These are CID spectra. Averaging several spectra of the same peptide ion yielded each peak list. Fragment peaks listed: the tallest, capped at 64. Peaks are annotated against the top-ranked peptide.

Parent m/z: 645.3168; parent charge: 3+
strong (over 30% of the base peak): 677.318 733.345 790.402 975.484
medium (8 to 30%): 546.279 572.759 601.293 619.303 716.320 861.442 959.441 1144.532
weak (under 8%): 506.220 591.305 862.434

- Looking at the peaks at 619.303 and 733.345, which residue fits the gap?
  The two peaks differ by 114.042; this matches asparagine (N), residue mass 114.043.

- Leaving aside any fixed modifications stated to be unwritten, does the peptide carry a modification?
  Yes. Present: oxidation on M3.

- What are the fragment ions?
  677.32 → y5
733.35 → b6
975.48 → y8
790.40 → y6
546.28 → y4
572.76 → b10(2+)
861.44 → y7
601.29 → y10(2+)
716.32 → b6-17
619.30 → b5
1144.53 → b10
959.44 → b8
591.31 → a5
862.43 → y7 13C
506.22 → b4

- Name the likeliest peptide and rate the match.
  KTM(+15.99)EINPENAIMEELR
Match confidence: 99%

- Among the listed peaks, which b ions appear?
  b4, b5, b6, b8 and b10.

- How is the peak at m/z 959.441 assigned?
  The peak at m/z 959.441 comes from b8, that is, the first 8 residues (KTMEINPE), charge 1+.

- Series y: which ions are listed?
  y4, y5, y6, y7, y8 and y10.